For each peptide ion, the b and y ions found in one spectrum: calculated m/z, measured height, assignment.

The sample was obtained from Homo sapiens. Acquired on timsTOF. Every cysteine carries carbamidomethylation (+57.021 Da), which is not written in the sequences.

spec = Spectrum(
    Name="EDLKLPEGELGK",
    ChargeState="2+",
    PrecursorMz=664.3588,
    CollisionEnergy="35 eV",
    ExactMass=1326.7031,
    peaks=[
    (245.08, 48, "b2"),
    (317.22, 13, "y3"),
    (358.16, 75, "b3"),
    (486.26, 48, "b4"),
    (503.28, 47, "y5"),
    (599.34, 78, "b5"),
    (632.33, 31, "y6"),
    (696.39, 35, "b6"),
    (729.38, 100, "y7"),
    (842.46, 85, "y8"),
    (882.46, 31, "b8"),
    (970.56, 39, "y9"),
    (1011.50, 37, "b9"),
    (1181.60, 26, "b11")
]
)

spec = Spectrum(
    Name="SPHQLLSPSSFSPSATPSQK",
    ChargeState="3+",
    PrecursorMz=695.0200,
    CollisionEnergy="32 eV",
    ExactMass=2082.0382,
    peaks=[
    (408.22, 55, "y8²⁺"),
    (451.73, 57, "y9²⁺"),
    (459.26, 41, "y4"),
    (517.77, 68, "b10²⁺"),
    (525.27, 32, "y10²⁺"),
    (560.30, 35, "y5"),
    (563.29, 41, "b5"),
    (591.30, 38, "b11²⁺"),
    (612.30, 40, "y12²⁺"),
    (631.34, 24, "y6"),
    (634.82, 47, "b12²⁺"),
    (660.83, 58, "y13²⁺"),
    (676.38, 31, "b6"),
    (718.37, 35, "y7"),
    (763.41, 47, "b7"),
    (812.90, 100, "b16²⁺"),
    (815.43, 46, "y8"),
    (817.43, 26, "y16²⁺"),
    (902.46, 58, "y9"),
    (947.49, 36, "b9"),
    (1034.53, 22, "b10"),
    (1136.56, 19, "y11"),
    (1223.59, 12, "y12"),
    (1268.63, 37, "b12"),
    (1320.64, 25, "y13")
]
)

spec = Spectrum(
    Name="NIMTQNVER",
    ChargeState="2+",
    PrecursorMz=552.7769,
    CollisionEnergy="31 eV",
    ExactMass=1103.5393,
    peaks=[
    (304.16, 37, "y2"),
    (359.17, 45, "b3"),
    (403.23, 46, "y3"),
    (517.27, 36, "y4"),
    (645.33, 56, "y5"),
    (702.32, 32, "b6"),
    (746.38, 100, "y6"),
    (877.42, 91, "y7"),
    (930.43, 4, "b8")
]
)

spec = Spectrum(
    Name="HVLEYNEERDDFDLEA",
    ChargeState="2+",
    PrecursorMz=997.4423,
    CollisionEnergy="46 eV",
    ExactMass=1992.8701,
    peaks=[
    (237.13, 81, "b2"),
    (332.18, 97, "y3"),
    (479.26, 73, "b4"),
    (642.32, 46, "b5"),
    (756.37, 57, "b6"),
    (885.41, 100, "b7"),
    (1014.45, 31, "b8"),
    (1109.47, 37, "y9"),
    (1170.55, 69, "b9"),
    (1352.56, 59, "y11")
]
)

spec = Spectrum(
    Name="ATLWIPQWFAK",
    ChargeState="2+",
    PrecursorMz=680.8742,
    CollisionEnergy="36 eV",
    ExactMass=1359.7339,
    peaks=[
    (365.22, 73, "y3"),
    (472.26, 100, "b4"),
    (551.30, 100, "y4"),
    (585.34, 73, "b5"),
    (776.41, 73, "y6"),
    (889.49, 58, "y7"),
    (1075.57, 82, "y8")
]
)

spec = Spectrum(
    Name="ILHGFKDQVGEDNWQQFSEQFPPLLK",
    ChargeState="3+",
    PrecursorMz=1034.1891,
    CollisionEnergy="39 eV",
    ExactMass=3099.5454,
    peaks=[
    (364.23, 53, "b3"),
    (421.26, 74, "b4"),
    (470.33, 100, "y4"),
    (567.39, 40, "y5"),
    (884.43, 61, "b15²⁺"),
    (939.50, 34, "b8"),
    (948.46, 42, "b16²⁺"),
    (971.56, 8, "y8"),
    (1021.99, 38, "b17²⁺"),
    (1194.06, 42, "b20²⁺"),
    (1333.72, 25, "y11"),
    (1437.70, 9, "y24²⁺")
]
)

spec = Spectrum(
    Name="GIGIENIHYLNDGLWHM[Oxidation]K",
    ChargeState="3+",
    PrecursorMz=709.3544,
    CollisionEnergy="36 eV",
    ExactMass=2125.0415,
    peaks=[
    (228.13, 54, "b3"),
    (294.15, 40, "y2"),
    (341.22, 37, "b4"),
    (431.21, 63, "y3"),
    (470.26, 74, "b5"),
    (617.29, 37, "y4"),
    (670.34, 31, "b12²⁺"),
    (715.34, 62, "y11²⁺"),
    (730.37, 11, "y5"),
    (755.39, 62, "b14²⁺"),
    (787.39, 51, "y6"),
    (828.90, 100, "y13²⁺"),
    (834.45, 76, "b8"),
    (893.42, 48, "y14²⁺"),
    (949.96, 43, "y15²⁺"),
    (978.48, 54, "y16²⁺"),
    (1016.46, 64, "y8"),
    (1292.61, 31, "y10"),
    (1339.66, 31, "b12")
]
)

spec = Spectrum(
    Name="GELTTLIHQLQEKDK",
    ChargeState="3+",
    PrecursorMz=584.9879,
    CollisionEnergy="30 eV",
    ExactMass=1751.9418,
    peaks=[
    (187.07, 37, "b2"),
    (262.14, 38, "y2"),
    (300.16, 33, "b3"),
    (390.23, 17, "y3"),
    (401.20, 15, "b4"),
    (502.25, 21, "b5"),
    (513.27, 16, "y8²⁺"),
    (519.28, 44, "y4"),
    (553.81, 29, "b10²⁺"),
    (569.81, 35, "y9²⁺"),
    (615.33, 31, "b6"),
    (626.36, 52, "y10²⁺"),
    (647.34, 29, "y5"),
    (676.88, 92, "y11²⁺"),
    (727.40, 100, "y12²⁺"),
    (728.42, 38, "b7"),
    (760.42, 30, "y6"),
    (783.95, 95, "y13²⁺"),
    (848.47, 4, "y14²⁺"),
    (888.48, 23, "y7"),
    (993.54, 9, "b9"),
    (1025.54, 17, "y8"),
    (1138.62, 20, "y9"),
    (1234.68, 14, "b11"),
    (1251.71, 28, "y10")
]
)

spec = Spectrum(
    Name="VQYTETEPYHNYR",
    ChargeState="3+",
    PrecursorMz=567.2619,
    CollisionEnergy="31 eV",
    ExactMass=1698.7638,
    peaks=[
    (338.18, 32, "y2"),
    (391.20, 11, "b3"),
    (425.20, 98, "y6²⁺"),
    (452.23, 31, "y3"),
    (540.25, 100, "y8²⁺"),
    (589.28, 44, "y4"),
    (604.77, 51, "y9²⁺"),
    (655.29, 5, "y10²⁺"),
    (736.83, 37, "y11²⁺"),
    (752.35, 41, "y5"),
    (849.40, 69, "y6"),
    (978.44, 34, "y7"),
    (1079.49, 20, "y8")
]
)

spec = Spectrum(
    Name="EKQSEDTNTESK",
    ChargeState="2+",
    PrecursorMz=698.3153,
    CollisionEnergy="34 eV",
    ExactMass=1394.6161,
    peaks=[
    (363.19, 100, "y3"),
    (679.33, 38, "y6"),
    (717.30, 23, "b6"),
    (923.40, 50, "y8"),
    (1010.43, 47, "y9"),
    (1138.49, 39, "y10"),
    (1162.49, 64, "b10")
]
)